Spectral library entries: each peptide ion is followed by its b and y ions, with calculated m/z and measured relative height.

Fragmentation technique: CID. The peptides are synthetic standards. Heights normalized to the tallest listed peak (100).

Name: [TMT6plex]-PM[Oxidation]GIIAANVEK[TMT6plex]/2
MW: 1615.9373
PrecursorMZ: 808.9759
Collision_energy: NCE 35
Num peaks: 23
376.276 92 y1+
474.258 12 b2+
487.298 5 y7++
505.318 54 y2+
531.280 12 b3+
543.840 1 y8++
572.350 2 y9++
604.387 29 y3+
644.364 43 b4+
645.868 12 y10++
718.430 47 y4+
757.448 47 b5+
789.467 64 y5+
828.485 28 b6+
860.504 97 y6+
899.522 26 b7+
973.588 100 y7+
1013.565 20 b8+
1086.672 18 y8+
1112.634 22 b9+
1143.693 39 y9+
1241.676 50 b10+
1290.729 5 y10+

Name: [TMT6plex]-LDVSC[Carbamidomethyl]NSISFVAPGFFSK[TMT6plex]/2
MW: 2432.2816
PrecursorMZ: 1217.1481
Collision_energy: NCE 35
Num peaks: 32
376.276 3 y1+
458.281 12 b2+
463.308 6 y2+
557.350 6 b3+
610.376 7 y3+
644.382 4 b4+
757.445 5 y4+
758.424 2 y12++
804.412 3 b5+
814.466 8 y5+
815.446 2 y13++
911.519 100 y6+
918.455 8 b6+
982.556 50 y7+
988.511 3 y16++
1005.487 14 b7+
1081.624 17 y8+
1118.571 18 b8+
1205.603 3 b9+
1228.693 5 y9+
1315.725 23 y10+
1352.672 13 b10+
1428.809 4 y11+
1451.740 38 b11+
1515.841 5 y12+
1522.777 45 b12+
1629.884 3 y13+
1789.914 2 y14+
1823.920 2 b15+
1876.947 5 y15+
1970.988 1 b16+
1976.015 4 y16+

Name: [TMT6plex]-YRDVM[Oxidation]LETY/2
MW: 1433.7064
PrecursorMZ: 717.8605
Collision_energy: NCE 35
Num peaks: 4
576.800 100 b7++
627.323 86 b8++
664.362 100 b3+
1152.592 14 b7+

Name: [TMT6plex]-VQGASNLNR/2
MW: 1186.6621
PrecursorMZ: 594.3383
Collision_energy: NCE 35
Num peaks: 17
175.119 12 y1+
289.162 5 y2+
302.164 3 y5++
329.239 59 b1+
402.246 7 y3+
430.223 4 y8++
457.297 39 b2+
514.319 22 b3+
516.289 15 y4+
603.321 12 y5+
672.388 23 b5+
674.358 7 y6+
731.379 52 y7+
786.431 47 b6+
859.438 100 y8+
899.515 35 b7+
1013.558 54 b8+

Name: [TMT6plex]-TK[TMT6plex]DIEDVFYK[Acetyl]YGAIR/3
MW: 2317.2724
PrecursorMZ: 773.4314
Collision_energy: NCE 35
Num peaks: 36
288.203 1 y2+
331.218 3 b1+
344.742 2 b2++
375.219 1 y6++
402.255 78 b3++
416.262 7 y4+
458.797 9 b4++
523.318 24 b5++
530.285 2 y8++
579.325 17 y5+
580.832 100 b6++
630.366 43 b7++
703.900 39 b8++
749.430 17 y6+
758.396 4 y12++
785.432 9 b9++
803.503 5 b3+
870.485 24 b10++
912.494 23 y7+
916.587 4 b4+
952.016 4 b11++
980.527 9 b12++
994.538 6 y14++
1016.046 11 b13++
1045.629 9 b5+
1059.562 22 y8+
1072.588 9 b14++
1158.631 34 y9+
1160.656 10 b6+
1259.725 3 b7+
1273.658 8 y10+
1402.700 5 y11+
1406.793 2 b8+
1515.784 11 y12+
1569.856 1 b9+
1630.811 1 y13+

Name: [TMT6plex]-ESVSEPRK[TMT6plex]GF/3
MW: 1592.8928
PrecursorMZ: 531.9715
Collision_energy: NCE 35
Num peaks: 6
417.263 100 y5++
545.313 1 b3+
580.366 1 y3+
618.351 2 y9++
632.345 3 b4+
761.388 27 b5+